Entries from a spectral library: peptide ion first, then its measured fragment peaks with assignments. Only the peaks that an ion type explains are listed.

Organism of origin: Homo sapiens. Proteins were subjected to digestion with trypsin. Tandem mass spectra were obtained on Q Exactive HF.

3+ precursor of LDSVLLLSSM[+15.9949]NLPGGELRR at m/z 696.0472
175.119 (int. 600) "y(1)"
201.123 (int. 949) "a(2)"
229.118 (int. 999) "b(2)"
298.140 (int. 243) "b(3)-H2O"
316.153 (int. 183) "b(3)"
634.840 (int. 208) "y(12)-CH4SO^2"
666.837 (int. 273) "y(12)^2"
691.380 (int. 385) "y(13)-CH4SO^2"
723.383 (int. 388) "y(13)^2"
747.923 (int. 405) "y(14)-CH4SO^2"
767.414 (int. 237) "y(7)-NH3"
779.922 (int. 321) "y(14)^2"
784.444 (int. 144) "y(7)"
804.467 (int. 556) "y(15)-CH4SO^2"
836.463 (int. 350) "y(15)^2"
897.515 (int. 294) "y(8)"
929.523 (int. 259) "y(17)^2"
987.025 (int. 160) "y(18)^2"
Estimated probability: 99%

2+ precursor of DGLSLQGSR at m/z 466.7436
112.087 (int. 37) "Imm-R-NH3"
143.118 (int. 109) "int(GL-CO)"
145.060 (int. 59) "a(2)"
158.092 (int. 62) "y(1)-NH3"
171.113 (int. 66) "int(GL)"
173.056 (int. 114) "b(2)"
173.129 (int. 210) "int(LS-CO)"
175.119 (int. 345) "y(1)"
183.113 (int. 34) "int(LS-H2O)"
201.123 (int. 169) "int(LS)"
242.152 (int. 31) "int(LQ)"
258.146 (int. 99) "a(3)"
286.140 (int. 89) "b(3)"
319.172 (int. 200) "y(3)"
355.160 (int. 79) "b(4)-H2O"
373.175 (int. 42) "b(4)"
429.221 (int. 33) "y(4)-H2O"
430.204 (int. 85) "y(4)-NH3"
447.232 (int. 340) "y(4)"
560.316 (int. 311) "y(5)"
629.337 (int. 57) "y(6)-H2O"
647.348 (int. 999) "y(6)"
760.427 (int. 54) "y(7)"
Estimated probability: 99%